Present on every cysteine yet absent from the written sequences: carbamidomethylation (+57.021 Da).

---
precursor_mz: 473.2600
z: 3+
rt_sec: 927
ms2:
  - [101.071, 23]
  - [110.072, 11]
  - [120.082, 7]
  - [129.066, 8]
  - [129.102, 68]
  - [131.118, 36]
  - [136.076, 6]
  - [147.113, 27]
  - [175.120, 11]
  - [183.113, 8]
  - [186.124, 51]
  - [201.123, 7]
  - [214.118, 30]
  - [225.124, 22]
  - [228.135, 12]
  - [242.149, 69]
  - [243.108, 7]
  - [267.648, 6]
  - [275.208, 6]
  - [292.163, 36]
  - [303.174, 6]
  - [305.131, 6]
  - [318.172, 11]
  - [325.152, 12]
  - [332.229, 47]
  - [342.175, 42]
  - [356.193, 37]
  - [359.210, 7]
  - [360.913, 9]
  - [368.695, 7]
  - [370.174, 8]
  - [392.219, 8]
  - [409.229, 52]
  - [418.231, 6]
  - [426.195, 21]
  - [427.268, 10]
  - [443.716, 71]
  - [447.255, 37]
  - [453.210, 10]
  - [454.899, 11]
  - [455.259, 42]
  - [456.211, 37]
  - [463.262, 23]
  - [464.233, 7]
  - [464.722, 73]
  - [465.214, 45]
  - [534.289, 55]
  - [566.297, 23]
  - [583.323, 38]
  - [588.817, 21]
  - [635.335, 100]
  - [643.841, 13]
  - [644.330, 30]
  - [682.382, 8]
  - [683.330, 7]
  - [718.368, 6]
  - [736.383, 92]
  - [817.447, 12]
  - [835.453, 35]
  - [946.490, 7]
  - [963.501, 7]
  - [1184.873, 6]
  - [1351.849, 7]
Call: LQNVQVTTSN[+0.9840]GKK, confident
Chemical formula: C59H104N18O22; Monoisotopic mass: 1416.7573 Da; Cleavages seen: 11 of 12; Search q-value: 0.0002; Residues the ladder does not order: L1-Q2
What each peak is: immonium Q = 101.071; y1-H2O = 129.102; y1 = 147.113; internal VT-H2O = 183.113; internal GK = 186.124; internal VT = 201.123; internal NV = 214.118; b2-NH3 = 225.124; internal VQ = 228.135; b2 = 242.149; internal QN = 243.108; y5²⁺ = 267.648; y2 = 275.208; y6²⁺ = 318.172; y3 = 332.229; internal QNV = 342.175; b3 = 356.193; y7²⁺ = 368.695; y8-H2O²⁺ = 409.229; y8²⁺ = 418.231; a4 = 427.268; y4 = 447.255; b4 = 455.259; y5 = 534.289; b5-NH3 = 566.297; b5 = 583.323; y11²⁺ = 588.817; y6 = 635.335; y12-H2O²⁺ = 643.841; y12-NH3²⁺ = 644.330; b6 = 682.382; y7-H2O = 718.368; y7 = 736.383; y8-H2O = 817.447; y8 = 835.453; y9-NH3 = 946.490; y9 = 963.501

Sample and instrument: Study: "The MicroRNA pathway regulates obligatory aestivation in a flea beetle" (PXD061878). Sample origin: Psylliodes chrysocephalus. Conditions of this sample: material: whole body, adult females (pool of 4). Peptides were generated by digestion with trypsin. Instrument: Q Exactive, HCD.